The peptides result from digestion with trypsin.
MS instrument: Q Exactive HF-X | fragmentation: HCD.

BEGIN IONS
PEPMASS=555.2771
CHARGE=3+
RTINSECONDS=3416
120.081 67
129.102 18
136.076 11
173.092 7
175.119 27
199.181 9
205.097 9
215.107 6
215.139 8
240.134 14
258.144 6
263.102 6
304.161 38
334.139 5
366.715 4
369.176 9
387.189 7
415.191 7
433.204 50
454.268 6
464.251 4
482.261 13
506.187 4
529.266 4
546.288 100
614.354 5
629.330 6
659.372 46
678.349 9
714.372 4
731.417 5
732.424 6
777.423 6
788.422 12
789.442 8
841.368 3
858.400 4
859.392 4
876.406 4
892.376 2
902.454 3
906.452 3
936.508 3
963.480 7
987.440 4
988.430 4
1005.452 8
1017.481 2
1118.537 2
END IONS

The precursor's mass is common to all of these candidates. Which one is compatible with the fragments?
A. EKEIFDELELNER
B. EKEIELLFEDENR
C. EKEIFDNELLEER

Option C: EKEIFDNELLEER. Count of matched b and y ions: 6 for A, 3 for B and 13 for C.

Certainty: secure
Ion assignments: F immonium (120.081); y1 (175.119); b2-H2O (240.134); b2 (258.144); int. FD (263.102); y2 (304.161); b3-H2O (369.176); b3 (387.189); y3-H2O (415.191); y3 (433.204); b4-H2O (482.261); int. FDNE (506.187); y4-NH3 (529.266); y4 (546.288); b5-H2O (629.330); y5 (659.372); y6 (788.422); b7-H2O (858.400); b7 (876.406); y7 (902.454); b8-H2O (987.440); b8-NH3 (988.430); b8 (1005.452); y8 (1017.481); b9 (1118.537)